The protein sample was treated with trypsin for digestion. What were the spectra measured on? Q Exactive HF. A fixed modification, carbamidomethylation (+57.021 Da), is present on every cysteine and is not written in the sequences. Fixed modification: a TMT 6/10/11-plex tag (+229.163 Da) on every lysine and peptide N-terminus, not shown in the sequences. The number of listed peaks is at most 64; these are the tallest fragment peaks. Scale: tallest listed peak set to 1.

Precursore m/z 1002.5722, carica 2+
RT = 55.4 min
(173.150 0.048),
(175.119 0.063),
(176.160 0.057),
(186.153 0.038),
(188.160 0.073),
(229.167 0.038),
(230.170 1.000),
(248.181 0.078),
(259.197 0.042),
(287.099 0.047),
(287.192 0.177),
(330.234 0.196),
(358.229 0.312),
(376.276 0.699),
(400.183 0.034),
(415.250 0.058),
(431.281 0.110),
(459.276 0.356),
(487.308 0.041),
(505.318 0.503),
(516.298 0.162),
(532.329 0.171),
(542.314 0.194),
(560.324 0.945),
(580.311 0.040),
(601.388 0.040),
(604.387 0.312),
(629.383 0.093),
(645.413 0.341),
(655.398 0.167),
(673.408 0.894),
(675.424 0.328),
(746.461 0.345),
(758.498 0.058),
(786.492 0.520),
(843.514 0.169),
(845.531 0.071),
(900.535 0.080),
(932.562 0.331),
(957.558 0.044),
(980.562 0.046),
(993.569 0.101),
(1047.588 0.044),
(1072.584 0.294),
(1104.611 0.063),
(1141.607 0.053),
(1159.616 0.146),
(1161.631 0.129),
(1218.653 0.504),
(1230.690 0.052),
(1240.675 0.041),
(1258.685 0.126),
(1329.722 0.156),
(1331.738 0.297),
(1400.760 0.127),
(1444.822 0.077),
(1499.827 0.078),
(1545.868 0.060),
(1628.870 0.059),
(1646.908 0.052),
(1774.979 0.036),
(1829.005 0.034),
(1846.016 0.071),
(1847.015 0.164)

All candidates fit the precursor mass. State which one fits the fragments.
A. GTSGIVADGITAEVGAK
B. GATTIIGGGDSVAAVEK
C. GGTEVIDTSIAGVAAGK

B. Matched b and y ions: 3 for A, 31 for B and 3 for C.

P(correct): 0.99
Ions assigned: 230.170 is intact tag; 259.197 is a1; 287.099 is int GGGD; 287.192 is b1; 330.234 is a2; 358.229 is b2; 376.276 is y1; 431.281 is a3; 459.276 is b3; 487.308 is y2-H2O; 505.318 is y2; 532.329 is a4; 542.314 is b4-H2O; 560.324 is b4; 604.387 is y3; 645.413 is a5; 655.398 is b5-H2O; 673.408 is b5; 675.424 is y4; 746.461 is y5; 758.498 is a6; 786.492 is b6; 843.514 is b7; 845.531 is y6; 900.535 is b8; 932.562 is y7; 957.558 is b9; 993.569 is parent-H2O^2; 1047.588 is y8; 1072.584 is b10; 1104.611 is y9; 1141.607 is b11-H2O; 1159.616 is b11; 1161.631 is y10; 1218.653 is y11; 1230.690 is a12; 1240.675 is b12-H2O; 1258.685 is b12; 1329.722 is b13; 1331.738 is y12; 1400.760 is b14; 1444.822 is y13; 1499.827 is b15; 1545.868 is y14; 1628.870 is b16; 1646.908 is y15